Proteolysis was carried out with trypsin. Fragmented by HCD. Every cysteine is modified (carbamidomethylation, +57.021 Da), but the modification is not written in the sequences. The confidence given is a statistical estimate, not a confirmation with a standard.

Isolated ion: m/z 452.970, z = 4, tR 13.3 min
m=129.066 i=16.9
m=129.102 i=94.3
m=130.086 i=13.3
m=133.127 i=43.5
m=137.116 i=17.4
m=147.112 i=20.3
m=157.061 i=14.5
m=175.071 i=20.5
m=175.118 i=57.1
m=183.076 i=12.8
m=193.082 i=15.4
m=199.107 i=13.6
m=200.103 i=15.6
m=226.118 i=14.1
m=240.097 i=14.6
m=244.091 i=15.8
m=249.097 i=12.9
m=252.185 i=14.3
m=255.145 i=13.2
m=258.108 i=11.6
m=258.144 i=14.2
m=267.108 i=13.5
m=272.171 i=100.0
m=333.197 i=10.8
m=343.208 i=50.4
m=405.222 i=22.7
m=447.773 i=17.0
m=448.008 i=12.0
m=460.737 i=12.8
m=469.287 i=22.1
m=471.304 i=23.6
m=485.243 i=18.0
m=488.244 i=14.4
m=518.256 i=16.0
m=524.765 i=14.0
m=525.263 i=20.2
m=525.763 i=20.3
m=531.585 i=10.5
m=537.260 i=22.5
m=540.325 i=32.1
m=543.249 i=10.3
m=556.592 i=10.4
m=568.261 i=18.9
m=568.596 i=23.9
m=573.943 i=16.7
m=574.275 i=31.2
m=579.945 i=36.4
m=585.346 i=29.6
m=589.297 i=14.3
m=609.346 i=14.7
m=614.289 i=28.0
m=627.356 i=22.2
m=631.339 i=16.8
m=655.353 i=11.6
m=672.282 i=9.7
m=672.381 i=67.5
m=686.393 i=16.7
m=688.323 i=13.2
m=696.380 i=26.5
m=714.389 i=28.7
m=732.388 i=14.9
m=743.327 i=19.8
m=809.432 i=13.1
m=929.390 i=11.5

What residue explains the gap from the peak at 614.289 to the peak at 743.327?
Measured gap 129.038 versus residue mass 129.043: a match to glutamate (E).

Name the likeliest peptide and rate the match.
- AQREEEQEHSNKAPR (prob. 99%)

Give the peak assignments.
175.118 y1; 183.076 b2-17; 200.103 b2; 240.097 int. EQ-18; 249.097 int. EH-18; 255.145 y2-17; 258.108 int. EQ; 267.108 int. EH; 272.171 y2; 343.208 y3; 405.222 y7^2; 460.737 y8-18^2; 471.304 y4; 485.243 b4; 524.765 y9-18^2; 525.263 y9-17^2; 525.763 y9-17^2 M+1; 537.260 y13^3; 543.249 int. QREE; 579.945 y14^3; 585.346 y5; 614.289 b5; 655.353 y6-17; 672.381 y6; 743.327 b6; 809.432 y7

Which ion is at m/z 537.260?
The peak at m/z 537.260 is y13^3: the last 13 residues (REEEQEHSNKAPR), charge 3+.